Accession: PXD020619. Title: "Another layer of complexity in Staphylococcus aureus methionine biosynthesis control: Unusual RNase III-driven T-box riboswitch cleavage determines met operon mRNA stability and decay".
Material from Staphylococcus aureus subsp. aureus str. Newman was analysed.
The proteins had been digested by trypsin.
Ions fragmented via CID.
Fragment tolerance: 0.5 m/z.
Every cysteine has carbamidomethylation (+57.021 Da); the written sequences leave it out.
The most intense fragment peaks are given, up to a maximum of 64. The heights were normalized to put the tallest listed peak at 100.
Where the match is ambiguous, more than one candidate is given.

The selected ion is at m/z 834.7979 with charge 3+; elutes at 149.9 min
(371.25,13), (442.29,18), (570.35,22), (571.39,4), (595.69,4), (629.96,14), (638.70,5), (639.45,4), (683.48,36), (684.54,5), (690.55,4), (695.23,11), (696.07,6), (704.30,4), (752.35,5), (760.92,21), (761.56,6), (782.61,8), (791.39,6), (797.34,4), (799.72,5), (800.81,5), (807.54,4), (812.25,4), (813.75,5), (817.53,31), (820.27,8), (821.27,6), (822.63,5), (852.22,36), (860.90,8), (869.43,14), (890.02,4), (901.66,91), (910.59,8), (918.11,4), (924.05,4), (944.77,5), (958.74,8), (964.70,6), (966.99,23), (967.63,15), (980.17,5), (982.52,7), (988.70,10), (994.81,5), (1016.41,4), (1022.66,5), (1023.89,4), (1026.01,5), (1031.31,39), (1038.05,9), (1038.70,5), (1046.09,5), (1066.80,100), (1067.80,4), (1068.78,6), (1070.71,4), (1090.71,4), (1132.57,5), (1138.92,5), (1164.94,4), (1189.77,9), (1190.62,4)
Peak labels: 442.29 (y4), 570.35 (y5), 683.48 (y6), 782.61 (y7), 869.43 (y8), 982.52 (y9), 918.11 (y17++), 1090.71 (b11), 1189.77 (b12), 760.92 (b15++), 817.53 (b16++), 860.90 (b17++), 910.59 (b18++), 966.99 (b19++), 1031.31 (b20++), 964.70 (y9-H2O), 629.96 (b13-H2O++), 695.23 (b14-H2O++), 852.22 (b17-H2O++), 901.66 (b18-H2O++), 371.25 (y3 or b4), 1066.80 (y20++ or b21++), 571.39 (y5 isotope), 684.54 (y6 isotope), 1190.62 (b12 isotope)
Peptide matches:
#1 [Delta:H(2)C(2)]-TVGSLPSHDGLVSMLLSVLQAPVR - 0.55
#2 anything else - 0.45